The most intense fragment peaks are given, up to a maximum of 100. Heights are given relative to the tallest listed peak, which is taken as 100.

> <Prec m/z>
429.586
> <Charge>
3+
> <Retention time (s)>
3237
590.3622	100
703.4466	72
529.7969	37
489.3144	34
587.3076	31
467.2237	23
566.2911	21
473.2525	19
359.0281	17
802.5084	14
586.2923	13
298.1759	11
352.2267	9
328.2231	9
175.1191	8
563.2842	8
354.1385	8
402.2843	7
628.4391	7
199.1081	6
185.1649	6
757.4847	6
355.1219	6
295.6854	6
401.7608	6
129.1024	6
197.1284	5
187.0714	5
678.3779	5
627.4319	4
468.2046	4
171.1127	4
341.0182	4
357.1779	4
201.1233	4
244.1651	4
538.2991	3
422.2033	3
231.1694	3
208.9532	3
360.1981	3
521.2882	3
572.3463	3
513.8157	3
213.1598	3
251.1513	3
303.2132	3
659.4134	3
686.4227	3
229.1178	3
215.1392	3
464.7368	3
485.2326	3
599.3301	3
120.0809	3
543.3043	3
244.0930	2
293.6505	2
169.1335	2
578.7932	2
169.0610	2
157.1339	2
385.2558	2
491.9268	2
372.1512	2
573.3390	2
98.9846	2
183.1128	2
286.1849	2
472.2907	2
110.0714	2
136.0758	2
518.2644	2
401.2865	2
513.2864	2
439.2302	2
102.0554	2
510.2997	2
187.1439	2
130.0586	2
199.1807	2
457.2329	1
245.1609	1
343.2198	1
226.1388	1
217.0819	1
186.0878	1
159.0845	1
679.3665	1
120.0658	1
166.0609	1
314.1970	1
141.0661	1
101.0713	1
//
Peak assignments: y1 (175.12) | y2 (303.21) | y3 (402.28) | y4 (489.31) | y4++ (245.16) | y5 (590.36) | y5++ (295.69) | y6 (703.45) | y6++ (352.23) | y7 (802.51) | y7++ (401.76) | b2 (186.09) | b4 (372.15) | b5 (485.23) | y2-NH3 (286.18) | y3-NH3 (385.26) | y4-NH3 (472.29) | y5-H2O (572.35) | y5-NH3 (573.34) | y6-NH3 (686.42) | y6-H2O++ (343.22) | y9-H2O++ (513.82) | b2-NH3 (169.06) | b4-H2O (354.14) | b4-NH3 (355.12) | b5-H2O (467.22) | b5-NH3 (468.20) | b6-H2O (566.29) | a1 (101.07) | int LV-CO (185.16) | int GE (187.07) | int IT-CO (187.14) | int IT-H2O (197.13) | int LV (213.16) | int IT (215.14) | int GGE (244.09) | int GGEL (357.18) | immonium E (102.06)
Putative peptide: QGGELVITSVKR
Confidence in the match: almost certain
Other candidates: none
Monoisotopic mass: 1285.7354 Da
Intensity explained: 58%
From protein: Secreted frizzled-related protein 2 (Sfrp2, P97299)
Species: Mus musculus
Neutral mass: 1285.736 Da
Stretches of unproven order: Q1-G2, G3-E4

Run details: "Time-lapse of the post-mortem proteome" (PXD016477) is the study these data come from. Species sampled: Mus musculus. Dentaries cleaned, crushed, HCl-demineralised; pellet resuspended in ammonium bicarbonate/DTT/urea, trypsin digested; nano-LC C18 120 min gradient on Q Exactive, DDA top-10, label-free spectral counting. The sample: strain: CBB6F1; material: mandible (dentary); genotype: wild type; treatment: post-mortem at 21 °C; time: 24 h post-mortem. The digesting enzyme was trypsin. Measured on Q Exactive.